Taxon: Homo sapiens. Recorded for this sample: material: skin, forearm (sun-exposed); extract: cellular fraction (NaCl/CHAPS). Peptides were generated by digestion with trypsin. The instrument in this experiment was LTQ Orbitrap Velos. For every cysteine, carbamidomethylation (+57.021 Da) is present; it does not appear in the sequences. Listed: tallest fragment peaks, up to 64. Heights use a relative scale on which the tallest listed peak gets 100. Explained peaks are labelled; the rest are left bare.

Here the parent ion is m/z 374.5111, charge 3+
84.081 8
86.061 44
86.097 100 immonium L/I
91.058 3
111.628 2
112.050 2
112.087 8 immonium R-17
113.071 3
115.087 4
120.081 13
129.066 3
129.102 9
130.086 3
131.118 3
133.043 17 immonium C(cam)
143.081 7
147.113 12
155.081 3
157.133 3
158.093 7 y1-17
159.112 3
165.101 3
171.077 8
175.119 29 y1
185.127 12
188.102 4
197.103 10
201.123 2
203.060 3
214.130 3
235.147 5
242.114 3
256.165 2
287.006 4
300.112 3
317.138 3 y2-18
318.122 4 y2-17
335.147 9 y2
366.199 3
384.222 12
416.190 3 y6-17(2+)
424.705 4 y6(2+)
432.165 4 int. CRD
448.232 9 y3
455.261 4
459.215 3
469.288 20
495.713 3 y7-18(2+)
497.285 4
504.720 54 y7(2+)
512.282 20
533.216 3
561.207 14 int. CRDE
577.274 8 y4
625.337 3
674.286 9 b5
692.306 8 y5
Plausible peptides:
#1 LCRDELCR 99%
Elemental formula: C43H76N16O15S2 | Precursor error: -0.2 ppm | Matched intensity: 53% | Backbone bonds with an ion: 7 of 7 | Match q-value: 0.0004 | Protein: Complement C3 (C3, P01024) | Position in protein: 1505-1512 | Organism: Homo sapiens | Precursor neutral mass: 1120.511 Da